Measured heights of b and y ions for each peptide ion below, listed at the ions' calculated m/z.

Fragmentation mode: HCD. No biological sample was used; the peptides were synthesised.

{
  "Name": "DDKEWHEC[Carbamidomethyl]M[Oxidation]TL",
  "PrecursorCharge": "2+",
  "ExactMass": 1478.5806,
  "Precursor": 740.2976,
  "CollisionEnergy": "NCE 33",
  "mz": [132.10,231.06,233.15,359.16,380.18,406.17,470.69,488.20,496.70,540.22,550.71,624.23,625.27,669.26,674.28,674.75,682.78,806.32,811.34,940.38,992.40,1100.41,1121.44,1247.45],
  "h": [29,21,88,34,26,14,24,100,3,33,85,41,21,9,42,22,12,58,74,46,23,22,15,5],
  "annotation": ["y(1)","b(2)","y(2)","b(3)","y(3)","b(6)++","b(7)++","b(4)","y(7)++","y(4)","b(8)++","b(9)++","y(9)++","y(5)","b(5)","b(10)++","y(10)++","y(6)","b(6)","b(7)","y(7)","b(8)","y(8)","b(9)"]
}

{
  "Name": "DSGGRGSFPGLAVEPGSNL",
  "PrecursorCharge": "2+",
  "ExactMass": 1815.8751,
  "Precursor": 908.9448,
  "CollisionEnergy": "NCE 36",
  "mz": [132.10,203.07,246.14,260.09,317.11,333.18,390.20,459.71,473.21,487.25,516.25,530.23,551.77,601.30,616.29,617.26,715.36,764.33,786.40,861.38,918.41,1031.49,1053.56,1102.53,1200.63,1201.60,1287.66,1330.64],
  "h": [1,1,7,2,1,4,3,2,4,100,6,1,8,1,5,4,1,12,1,1,5,6,2,10,1,9,1,25],
  "annotation": ["y(1)","b(2)","y(2)","b(3)","b(4)","y(3)","y(4)","b(10)++","b(5)","y(5)","b(11)++","b(6)","b(12)++","b(13)++","y(6)","b(7)","y(7)","b(8)","y(8)","b(9)","b(10)","b(11)","y(11)","b(12)","y(12)","b(13)","y(13)","b(14)"]
}

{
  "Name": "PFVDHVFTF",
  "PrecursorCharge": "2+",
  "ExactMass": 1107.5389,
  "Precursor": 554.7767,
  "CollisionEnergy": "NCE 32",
  "mz": [166.09,245.13,267.13,298.64,344.20,348.18,421.71,459.22,472.24,596.28,650.33,695.35,842.42,864.43,1011.49],
  "h": [100,13,21,17,5,26,6,6,4,41,3,25,9,4,8],
  "annotation": ["y(1)","b(2)","y(2)","b(5)++","b(3)","b(6)++","b(7)++","b(4)","b(8)++","b(5)","y(5)","b(6)","b(7)","y(7)","y(8)"]
}

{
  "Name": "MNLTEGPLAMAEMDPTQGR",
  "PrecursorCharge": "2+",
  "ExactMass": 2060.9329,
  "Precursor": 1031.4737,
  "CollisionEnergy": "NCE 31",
  "mz": [175.12,232.14,246.09,359.17,360.20,460.22,558.30,673.33,708.83,804.37,927.46,933.41,1004.45,1058.50,1135.49,1206.52,1319.61,1416.66,1473.68,1602.73,1703.77],
  "h": [7,5,35,11,2,6,100,9,1,10,2,15,31,2,42,24,2,25,33,9,6],
  "annotation": ["y(1)","y(2)","b(2)","b(3)","y(3)","b(4)","y(5)","y(6)","y(13)++","y(7)","b(9)","y(8)","y(9)","b(10)","y(10)","y(11)","y(12)","y(13)","y(14)","y(15)","y(16)"]
}

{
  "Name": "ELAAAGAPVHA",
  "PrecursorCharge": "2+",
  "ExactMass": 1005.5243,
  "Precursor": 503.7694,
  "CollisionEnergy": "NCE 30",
  "mz": [227.11,243.13,311.67,314.17,326.18,347.19,382.71,385.21,423.24,456.25,494.27,513.27,551.29,622.33,693.37,764.40],
  "h": [60,53,7,35,3,3,2,15,74,4,17,2,100,94,54,64],
  "annotation": ["y(2)","b(2)","y(7)++","b(3)","y(3)","y(8)++","y(9)++","b(4)","y(4)","b(5)","y(5)","b(6)","y(6)","y(7)","y(8)","y(9)"]
}

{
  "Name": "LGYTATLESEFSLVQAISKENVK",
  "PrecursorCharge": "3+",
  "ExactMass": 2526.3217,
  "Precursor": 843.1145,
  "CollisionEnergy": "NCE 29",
  "mz": [147.11,171.11,334.18,360.22,435.22,489.27,506.26,607.31,617.36,704.39,731.92,796.44,817.48,839.95,888.51,904.48,961.02,1011.54,1016.57,1047.06,1084.56,1097.58,1115.64,1207.63,1228.73,1315.76,1462.83],
  "h": [20,16,31,11,17,11,10,7,14,57,13,16,25,59,39,77,43,100,55,71,9,43,45,23,13,24,8],
  "annotation": ["y(1)","b(2)","b(3)","y(3)","b(4)","y(4)","b(5)","b(6)","y(5)","y(6)","y(13)++","y(14)++","y(7)","y(15)++","y(8)","y(16)++","y(17)++","y(18)++","y(9)","y(19)++","b(20)++","y(20)++","y(10)","y(22)++","y(11)","y(12)","y(13)"]
}

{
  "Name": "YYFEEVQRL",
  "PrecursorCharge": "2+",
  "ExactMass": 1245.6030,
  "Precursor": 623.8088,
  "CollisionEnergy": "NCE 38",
  "mz": [327.13,416.26,515.33,644.37,773.42,920.48,1083.55],
  "h": [16,13,28,44,67,100,18],
  "annotation": ["b(2)","y(3)","y(4)","y(5)","y(6)","y(7)","y(8)"]
}

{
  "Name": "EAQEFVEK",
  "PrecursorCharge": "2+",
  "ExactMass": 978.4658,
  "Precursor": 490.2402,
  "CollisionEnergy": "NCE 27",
  "mz": [147.11,201.09,261.65,276.16,329.15,375.22,390.20,425.72,458.19,522.29,605.26,651.33,704.33,779.39,850.43],
  "h": [35,11,1,61,5,54,20,5,1,85,1,100,1,46,9],
  "annotation": ["y(1)","b(2)","y(4)++","y(2)","b(3)","y(3)","y(6)++","y(7)++","b(4)","y(4)","b(5)","y(5)","b(6)","y(6)","y(7)"]
}

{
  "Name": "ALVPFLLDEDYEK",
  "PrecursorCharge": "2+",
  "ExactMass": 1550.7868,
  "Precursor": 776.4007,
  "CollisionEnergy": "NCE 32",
  "mz": [147.11,185.13,276.16,284.20,381.25,439.22,528.32,554.25,634.81,641.40,683.29,684.34,798.32,911.40,1024.48,1171.55,1268.60,1367.67],
  "h": [7,95,5,11,1,14,1,10,58,1,21,4,34,54,63,35,100,4],
  "annotation": ["y(1)","b(2)","y(2)","b(3)","b(4)","y(3)","b(5)","y(4)","y(10)++","b(6)","y(5)","y(11)++","y(6)","y(7)","y(8)","y(9)","y(10)","y(11)"]
}

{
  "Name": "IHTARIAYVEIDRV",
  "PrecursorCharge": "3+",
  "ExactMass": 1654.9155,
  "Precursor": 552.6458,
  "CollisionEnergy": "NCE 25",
  "mz": [118.09,251.15,274.19,290.17,346.71,352.20,365.71,382.23,389.21,447.24,463.76,502.30,513.30,577.82,617.35,631.34,652.87,691.88,703.39,730.41,763.46,769.93,771.92,893.47,926.52,964.51,1025.59],
  "h": [3,29,3,1,1,2,2,7,1,1,10,6,7,4,1,10,8,1,100,4,2,1,8,3,3,1,1],
  "annotation": ["y(1)","b(2)","y(2)","b(5)++","b(6)++","b(3)","y(6)++","b(7)++","y(3)","y(7)++","b(8)++","y(4)","b(9)++","b(10)++","y(10)++","y(5)","y(11)++","b(12)++","y(12)++","y(6)","b(7)","b(13)++","y(13)++","y(7)","b(8)","y(8)","b(9)"]
}

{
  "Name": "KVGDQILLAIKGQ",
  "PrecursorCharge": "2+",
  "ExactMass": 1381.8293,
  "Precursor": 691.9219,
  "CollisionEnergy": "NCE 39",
  "mz": [147.08,204.10,228.17,285.19,321.18,332.19,377.73,434.27,445.28,516.31,528.28,618.89,629.40,641.36,742.48,754.45,855.57,867.53,938.57,1051.65,1155.67],
  "h": [27,17,8,4,2,100,6,1,15,13,13,3,7,28,4,28,1,15,24,7,2],
  "annotation": ["y(1)","y(2)","b(2)","b(3)","b(6)++","y(3)","b(7)++","b(8)++","y(4)","y(5)","b(5)","b(12)++","y(6)","b(6)","y(7)","b(7)","y(8)","b(8)","b(9)","b(10)","y(11)"]
}